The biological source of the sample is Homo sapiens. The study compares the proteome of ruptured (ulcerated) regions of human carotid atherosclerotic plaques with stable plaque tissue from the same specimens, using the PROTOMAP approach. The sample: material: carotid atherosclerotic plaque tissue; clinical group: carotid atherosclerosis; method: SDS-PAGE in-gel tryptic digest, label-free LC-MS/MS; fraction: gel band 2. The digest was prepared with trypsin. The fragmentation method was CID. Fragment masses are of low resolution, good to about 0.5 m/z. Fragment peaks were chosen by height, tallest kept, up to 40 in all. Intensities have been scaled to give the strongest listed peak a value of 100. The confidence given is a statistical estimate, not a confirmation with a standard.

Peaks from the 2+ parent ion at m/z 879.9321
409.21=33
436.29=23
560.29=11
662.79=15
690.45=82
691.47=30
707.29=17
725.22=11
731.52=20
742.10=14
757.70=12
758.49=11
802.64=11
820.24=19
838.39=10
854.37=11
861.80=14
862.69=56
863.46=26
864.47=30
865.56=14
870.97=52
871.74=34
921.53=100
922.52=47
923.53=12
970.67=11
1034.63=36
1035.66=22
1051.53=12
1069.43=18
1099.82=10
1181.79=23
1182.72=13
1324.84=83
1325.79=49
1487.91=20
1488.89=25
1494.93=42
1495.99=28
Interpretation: EFTEAFLGC[+71.0371]PAIHPR - fairly confident, 90%
PTMs: propionamide on C9
Calculated mass: 1757.8559 Da
Precursor error: -3.6 ppm
Explained intensity: 52%
Source protein: N-acetylmuramoyl-L-alanine amidase (PGLYRP2, Q96PD5)
Residues: 371-385
Taxon: Homo sapiens
Neutral mass: 1757.850 Da
Order taken from the database: E1-F2, T3-A5, P10-I12, H13-R15
Annotated peaks: 409.21 y3, 560.29 b5-18, 690.45 y6, 691.47 y6+i, 707.29 b6-18, 725.22 b6, 742.10 y13^2, 838.39 b7, 864.47 y7, 865.56 y7+i, 870.97 p-18^2, 921.53 y8, 922.52 y8+i, 1034.63 y9, 1035.66 y9+i, 1051.53 b9-18, 1069.43 b9, 1181.79 y10, 1182.72 y10+i